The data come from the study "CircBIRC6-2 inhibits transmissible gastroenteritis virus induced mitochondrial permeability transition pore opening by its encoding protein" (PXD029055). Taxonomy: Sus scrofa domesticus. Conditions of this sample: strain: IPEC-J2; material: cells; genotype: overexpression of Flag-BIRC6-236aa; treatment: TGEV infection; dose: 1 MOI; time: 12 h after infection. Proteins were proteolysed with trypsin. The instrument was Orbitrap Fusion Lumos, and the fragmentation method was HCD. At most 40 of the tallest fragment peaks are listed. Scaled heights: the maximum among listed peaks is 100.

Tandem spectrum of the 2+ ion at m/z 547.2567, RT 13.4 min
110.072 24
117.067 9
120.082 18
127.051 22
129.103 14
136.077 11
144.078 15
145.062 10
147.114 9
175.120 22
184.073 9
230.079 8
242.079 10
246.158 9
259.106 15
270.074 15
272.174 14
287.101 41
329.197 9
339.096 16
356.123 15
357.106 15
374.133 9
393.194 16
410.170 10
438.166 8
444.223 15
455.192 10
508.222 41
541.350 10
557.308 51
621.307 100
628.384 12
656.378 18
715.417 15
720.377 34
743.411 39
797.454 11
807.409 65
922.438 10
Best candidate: [+57.0215]-NDSVLDM[+15.9949]AR 85%; or something unlisted 15%
Modifications: carbamidomethylation on the N-terminus and oxidation on M7; Molecular formula: C42H72N14O18S; Mass error: +10.8 ppm; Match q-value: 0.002; Order not shown by the fragments: none
Ion assignments: {"y_5": 621.31, "y_7": 807.41, "y_5-CH4SO": 557.31, "y_4": 508.22, "b_2": 287.10, "y_7-CH4SO": 743.41, "y_6": 720.38, "y_1": 175.12, "y_6-CH4SO": 656.38, "y_3": 393.19, "b_3-NH3": 357.11, "b_2-NH3": 270.07, "b_3-H2O": 356.12, "a_2": 259.11, "a_1": 144.08, "y_4-CH4SO": 444.22, "b_4-H2O": 455.19, "y_8": 922.44, "b_3": 374.13, "y_3-CH4SO": 329.20, "y_2": 246.16}